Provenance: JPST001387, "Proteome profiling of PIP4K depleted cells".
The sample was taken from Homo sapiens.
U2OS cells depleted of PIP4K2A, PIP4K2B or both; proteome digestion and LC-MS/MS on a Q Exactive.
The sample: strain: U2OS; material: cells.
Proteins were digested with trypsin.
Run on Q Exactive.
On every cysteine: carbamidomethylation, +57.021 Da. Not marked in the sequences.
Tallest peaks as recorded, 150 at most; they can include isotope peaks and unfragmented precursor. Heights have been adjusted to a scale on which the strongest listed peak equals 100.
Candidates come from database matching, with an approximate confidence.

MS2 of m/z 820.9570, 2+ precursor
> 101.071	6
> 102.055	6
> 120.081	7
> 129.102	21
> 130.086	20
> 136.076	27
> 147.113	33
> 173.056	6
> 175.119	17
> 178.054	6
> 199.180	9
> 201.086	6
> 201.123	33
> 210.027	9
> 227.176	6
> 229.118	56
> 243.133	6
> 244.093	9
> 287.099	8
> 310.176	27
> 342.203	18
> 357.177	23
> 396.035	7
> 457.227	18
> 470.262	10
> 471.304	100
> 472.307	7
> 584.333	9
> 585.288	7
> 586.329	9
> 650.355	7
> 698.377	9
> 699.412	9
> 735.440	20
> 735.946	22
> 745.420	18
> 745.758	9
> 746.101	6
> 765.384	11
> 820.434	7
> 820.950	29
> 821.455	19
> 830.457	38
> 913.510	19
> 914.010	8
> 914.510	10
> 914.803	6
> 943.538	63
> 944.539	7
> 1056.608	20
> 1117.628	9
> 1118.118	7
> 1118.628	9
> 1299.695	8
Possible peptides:
* DLLDQILMLDPAKR - 0.99
Modified residues: none
Chemical formula: C72H125N19O22S
Matched intensity: 61%
Bonds covered: 10 of 13
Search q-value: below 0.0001
Protein's organism: Homo sapiens
Precursor neutral mass: 1639.899 Da
Residues the ladder does not order: D1-L2, P11-K13
Explained peaks:
imm Q	101.071
y1	175.119
internal-LL-CO	199.180
a2	201.123
internal-LL	227.176
b2	229.118
internal-DQ	244.093
b3	342.203
internal-LDQ	357.177
b4	457.227
internal-LLDQ	470.262
y4	471.304
y4 M+1	472.307
y10-NH3++	584.333
b5	585.288
y5	586.329
y11++	650.355
b6	698.377
y6	699.412
prec++	820.950
prec++ M+1	821.455
y7	830.457
y8	943.538
y8 M+1	944.539
y9	1056.608
y11	1299.695